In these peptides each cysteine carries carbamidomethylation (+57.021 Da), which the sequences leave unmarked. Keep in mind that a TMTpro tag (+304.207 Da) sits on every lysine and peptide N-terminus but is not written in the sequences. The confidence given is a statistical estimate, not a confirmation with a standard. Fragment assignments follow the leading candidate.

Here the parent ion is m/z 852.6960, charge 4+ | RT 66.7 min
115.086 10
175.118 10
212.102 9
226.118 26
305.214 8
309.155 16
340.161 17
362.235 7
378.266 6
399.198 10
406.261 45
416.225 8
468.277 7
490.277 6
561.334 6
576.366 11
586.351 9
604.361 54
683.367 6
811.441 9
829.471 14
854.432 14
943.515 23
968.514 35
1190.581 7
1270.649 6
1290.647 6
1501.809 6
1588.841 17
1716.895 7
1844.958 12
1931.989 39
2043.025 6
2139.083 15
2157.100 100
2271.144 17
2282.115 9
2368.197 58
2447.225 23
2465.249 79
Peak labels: y1 175.118; y4 416.225; y10 968.514; y14 1501.809; y15 1588.841; y16 1716.895; y17 1844.958; y18 1931.989; y20 2157.100; y21 2271.144; y22 2368.197; y23 2465.249; b1 406.261; b3 604.361; b5 829.471; b6 943.515; y4-NH3 399.198; y9-NH3 854.432; y12-NH3 1270.649; y19-NH3 2043.025; y20-H2O 2139.083; y23-H2O 2447.225; b3-H2O 586.351; a1 378.266; a3 576.366; NP internal 212.102; PQ internal 226.118; NPP internal 309.155; PQN internal 340.161; tag ion 305.214
Peptide: TPTPQNPPNPQSQQSTLYRPPSSLAPGSR [very strong]
Modified residues: only the fixed ones | Share of listed intensity explained: 91% | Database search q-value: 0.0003 | Source protein: Protein sidekick-2 (Sdk2, Q6V4S5) | Protein positions: 2138-2166 | Organism: Mus musculus

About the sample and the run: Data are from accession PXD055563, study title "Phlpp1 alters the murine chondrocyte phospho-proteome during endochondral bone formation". The analysed material came from Mus musculus. Sample conditions: material: chondrocytes; extract: total protein (unenriched); fraction: 01. Digestion: trypsin. What were the spectra measured on? Orbitrap Fusion Lumos.